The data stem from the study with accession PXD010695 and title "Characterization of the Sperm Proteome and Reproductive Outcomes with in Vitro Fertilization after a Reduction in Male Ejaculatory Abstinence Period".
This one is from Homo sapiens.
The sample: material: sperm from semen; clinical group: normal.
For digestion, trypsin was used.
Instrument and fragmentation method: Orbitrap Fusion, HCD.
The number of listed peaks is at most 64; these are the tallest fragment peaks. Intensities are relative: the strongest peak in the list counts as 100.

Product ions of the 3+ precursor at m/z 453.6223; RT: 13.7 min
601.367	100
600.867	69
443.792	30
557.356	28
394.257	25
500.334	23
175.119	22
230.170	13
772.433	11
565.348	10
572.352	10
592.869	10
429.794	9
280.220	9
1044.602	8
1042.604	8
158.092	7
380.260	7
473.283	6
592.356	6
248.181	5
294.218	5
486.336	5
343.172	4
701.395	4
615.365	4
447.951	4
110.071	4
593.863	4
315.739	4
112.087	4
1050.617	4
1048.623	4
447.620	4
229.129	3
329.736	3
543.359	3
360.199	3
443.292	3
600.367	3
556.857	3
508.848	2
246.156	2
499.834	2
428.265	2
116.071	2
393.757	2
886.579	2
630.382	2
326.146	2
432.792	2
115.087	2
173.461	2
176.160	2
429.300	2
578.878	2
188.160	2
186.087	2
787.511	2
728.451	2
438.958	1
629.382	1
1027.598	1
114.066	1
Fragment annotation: Imm-R-NH3 112.087; y1-NH3 158.092; y1 175.119; y2-NH3 229.129; intact tag 230.170; y2 246.156; b1++ 294.218; b2++ 329.736; y3-NH3 343.172; y3 360.199; b3++ 394.257; b4++ 443.792; precursor-H2O+++ 447.620; precursor-NH3+++ 447.951; y4 473.283; b5++ 500.334; b6++ 557.356; y5 572.352; b7++ 592.869; y6 701.395; y7 772.433; b3 787.511; b4 886.579
Leading candidate: (+229.16)-K(+229.16)AEVINAR
Confidence in the match: almost certain, 99%
Alternatives: -
Theoretical neutral mass: 1357.8447 Da | Precursor error: +0.3 ppm | Matched intensity: 43% | Bonds covered: 7 of 7 | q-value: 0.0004 | Stretches of unproven order: none